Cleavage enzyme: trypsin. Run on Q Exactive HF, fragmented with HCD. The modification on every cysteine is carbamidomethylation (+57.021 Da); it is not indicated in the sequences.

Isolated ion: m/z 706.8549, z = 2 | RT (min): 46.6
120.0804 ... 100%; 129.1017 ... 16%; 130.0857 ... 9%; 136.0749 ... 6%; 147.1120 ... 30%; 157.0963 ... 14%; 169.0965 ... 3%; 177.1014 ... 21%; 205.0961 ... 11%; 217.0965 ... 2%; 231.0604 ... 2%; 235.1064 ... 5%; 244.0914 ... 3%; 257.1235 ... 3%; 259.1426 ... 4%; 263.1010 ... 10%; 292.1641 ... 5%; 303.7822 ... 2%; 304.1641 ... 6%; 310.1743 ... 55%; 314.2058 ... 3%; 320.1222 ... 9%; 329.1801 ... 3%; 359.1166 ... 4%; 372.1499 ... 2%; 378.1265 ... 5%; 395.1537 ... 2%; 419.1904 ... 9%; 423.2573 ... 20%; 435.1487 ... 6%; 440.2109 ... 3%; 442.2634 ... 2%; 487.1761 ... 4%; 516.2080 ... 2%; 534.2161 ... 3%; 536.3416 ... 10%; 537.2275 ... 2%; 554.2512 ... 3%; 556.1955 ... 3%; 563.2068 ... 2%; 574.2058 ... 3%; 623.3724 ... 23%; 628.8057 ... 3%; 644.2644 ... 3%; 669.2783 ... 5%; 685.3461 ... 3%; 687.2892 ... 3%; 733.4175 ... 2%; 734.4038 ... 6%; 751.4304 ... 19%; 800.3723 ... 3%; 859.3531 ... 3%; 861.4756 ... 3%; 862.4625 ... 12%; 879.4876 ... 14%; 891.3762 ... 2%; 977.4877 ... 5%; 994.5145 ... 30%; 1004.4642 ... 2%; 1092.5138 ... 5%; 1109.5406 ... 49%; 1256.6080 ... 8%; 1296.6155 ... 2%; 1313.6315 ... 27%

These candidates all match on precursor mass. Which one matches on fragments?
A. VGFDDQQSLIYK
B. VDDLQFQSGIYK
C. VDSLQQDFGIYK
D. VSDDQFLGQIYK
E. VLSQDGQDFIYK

Choice A (VGFDDQQSLIYK). How many b and y ions does each candidate match? 16 for A, 4 for B, 4 for C, 4 for D and 5 for E.

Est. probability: 99%
Peak annotations: [(147.1120, "y(1) +K"), (310.1743, "y(2) +Y"), (423.2573, "y(3) +I"), (536.3416, "y(4) +L"), (623.3724, "y(5) +S"), (751.4304, "y(6) +Q"), (879.4876, "y(7) +Q"), (994.5145, "y(8) +D"), (1109.5406, "y(9) +D"), (1256.6080, "y(10) +F"), (628.8057, "y(10) 2+"), (1313.6315, "y(11) +G"), (157.0963, "b(2) +VG"), (304.1641, "b(3) +F"), (419.1904, "b(4) +D"), (534.2161, "b(5) +D"), (130.0857, "y(1)-NH3"), (292.1641, "y(2)-H2O"), (733.4175, "y(6)-H2O"), (734.4038, "y(6)-NH3"), (861.4756, "y(7)-H2O"), (862.4625, "y(7)-NH3"), (977.4877, "y(8)-NH3"), (1092.5138, "y(9)-NH3"), (516.2080, "b(5)-H2O"), (644.2644, "b(6)-H2O"), (859.3531, "b(8)-H2O"), (129.1017, "a(2)"), (177.1014, "internal GF-CO"), (205.0961, "internal GF"), (231.0604, "internal DD"), (235.1064, "internal FD-CO"), (244.0914, "internal DQ"), (257.1235, "internal QQ"), (263.1010, "internal FD"), (314.2058, "internal SLI"), (320.1222, "internal GFD"), (329.1801, "internal QSL"), (359.1166, "internal DDQ"), (372.1499, "internal DQQ"), (378.1265, "internal FDD"), (435.1487, "internal GFDD"), (442.2634, "internal QSLI"), (487.1761, "internal DDQQ"), (120.0804, "Imm-F"), (136.0749, "Imm-Y")]